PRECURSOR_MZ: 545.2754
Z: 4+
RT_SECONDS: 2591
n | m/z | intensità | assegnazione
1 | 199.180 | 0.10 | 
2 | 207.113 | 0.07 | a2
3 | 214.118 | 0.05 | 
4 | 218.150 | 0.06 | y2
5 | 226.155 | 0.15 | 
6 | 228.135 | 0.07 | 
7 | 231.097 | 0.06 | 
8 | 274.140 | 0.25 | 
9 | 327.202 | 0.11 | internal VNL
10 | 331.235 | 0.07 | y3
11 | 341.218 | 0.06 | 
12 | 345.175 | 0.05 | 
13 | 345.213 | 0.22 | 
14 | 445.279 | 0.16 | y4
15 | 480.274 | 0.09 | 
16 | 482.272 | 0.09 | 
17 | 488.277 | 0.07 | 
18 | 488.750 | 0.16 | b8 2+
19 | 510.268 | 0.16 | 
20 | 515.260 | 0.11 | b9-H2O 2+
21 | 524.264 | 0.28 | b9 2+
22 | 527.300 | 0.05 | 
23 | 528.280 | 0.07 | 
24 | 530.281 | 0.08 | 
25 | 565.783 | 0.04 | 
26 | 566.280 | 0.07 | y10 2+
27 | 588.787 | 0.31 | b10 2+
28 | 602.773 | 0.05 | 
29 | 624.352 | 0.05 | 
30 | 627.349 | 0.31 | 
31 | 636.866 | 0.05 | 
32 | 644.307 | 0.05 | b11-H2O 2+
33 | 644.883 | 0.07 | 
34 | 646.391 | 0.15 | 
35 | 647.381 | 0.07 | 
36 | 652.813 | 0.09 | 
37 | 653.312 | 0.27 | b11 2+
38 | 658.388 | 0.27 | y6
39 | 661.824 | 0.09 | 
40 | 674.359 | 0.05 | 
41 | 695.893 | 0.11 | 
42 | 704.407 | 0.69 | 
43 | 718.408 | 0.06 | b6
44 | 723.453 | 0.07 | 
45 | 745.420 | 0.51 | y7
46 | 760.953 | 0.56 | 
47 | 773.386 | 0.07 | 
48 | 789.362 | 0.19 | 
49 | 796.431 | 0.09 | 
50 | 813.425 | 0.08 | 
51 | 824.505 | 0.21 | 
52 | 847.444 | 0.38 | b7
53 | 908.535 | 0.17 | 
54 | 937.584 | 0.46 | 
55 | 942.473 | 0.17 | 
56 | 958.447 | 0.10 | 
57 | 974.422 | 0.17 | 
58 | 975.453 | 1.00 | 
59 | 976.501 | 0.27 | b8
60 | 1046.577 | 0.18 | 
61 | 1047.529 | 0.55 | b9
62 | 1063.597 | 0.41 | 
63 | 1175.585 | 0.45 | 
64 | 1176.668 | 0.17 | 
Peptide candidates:
- AYKRQAEEAEEQSNVNLAK - 99%
Formula: C91H148N28O34
Calculated mass: 2177.0713 Da
Share of listed intensity explained: 32%
Bond coverage: 11 of 18
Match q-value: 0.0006
Neutral mass: 2177.072 Da
Order taken from the database: A1-A6, N14-V15, A18-K19

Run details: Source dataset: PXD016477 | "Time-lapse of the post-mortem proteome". The sample was obtained from Mus musculus. Recorded for this sample: strain: CBB6F1; material: mandible (dentary); genotype: wild type; treatment: post-mortem at 21 °C; time: 24 h post-mortem. Proteins were cut into peptides with trypsin. Data were collected on Q Exactive.